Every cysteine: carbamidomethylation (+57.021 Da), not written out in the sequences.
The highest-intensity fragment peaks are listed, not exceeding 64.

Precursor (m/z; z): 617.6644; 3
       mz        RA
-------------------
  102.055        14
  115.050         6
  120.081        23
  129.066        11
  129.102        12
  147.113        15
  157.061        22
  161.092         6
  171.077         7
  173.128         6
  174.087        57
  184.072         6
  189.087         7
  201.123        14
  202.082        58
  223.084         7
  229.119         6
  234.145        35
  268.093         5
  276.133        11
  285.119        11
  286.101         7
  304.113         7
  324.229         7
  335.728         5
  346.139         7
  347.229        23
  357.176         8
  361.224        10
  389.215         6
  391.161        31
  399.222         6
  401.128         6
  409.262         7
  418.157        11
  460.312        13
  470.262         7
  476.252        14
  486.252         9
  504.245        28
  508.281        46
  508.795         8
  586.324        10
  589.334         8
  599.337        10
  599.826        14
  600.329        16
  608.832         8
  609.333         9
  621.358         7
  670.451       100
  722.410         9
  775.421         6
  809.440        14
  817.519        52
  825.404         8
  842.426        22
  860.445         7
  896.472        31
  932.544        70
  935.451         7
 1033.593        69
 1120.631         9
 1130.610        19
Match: DKEILNELSSTLPYTK - secure, 99%
Elemental formula: C82H135N19O29; Theoretical neutral mass: 1849.9673 Da; Precursor mass error: +2.2 ppm; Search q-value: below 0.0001; Observed mass: 1849.971 Da; Order not fixed by the main ion series: D1-I4, N6-E7, P13-T15
Identified fragments: y4 (508.281), y8 (896.472), b7 (842.426), y1 (147.113), y7 (809.440), Imm-E (102.055), y1-H2O (129.102), b5 (599.337), y6 (722.410), b4 (486.252), b7-NH3 (825.404), y5 (621.358)
Likely co-fragmented peptide: NSTDFPLLLSK/2 at m/z 617.84, with b2 (202.082), y2 (234.145), y3 (347.229), b4 (418.157), y4 (460.312), y6 (670.451), y7 (817.519), y8 (932.544), y9 (1033.593), y10 (1120.631)

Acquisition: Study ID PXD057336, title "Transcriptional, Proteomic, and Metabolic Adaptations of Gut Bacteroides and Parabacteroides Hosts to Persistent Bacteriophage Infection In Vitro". Proteins were subjected to digestion with trypsin. Peptides were fragmented with HCD and the spectra were recorded on Orbitrap Exploris 480.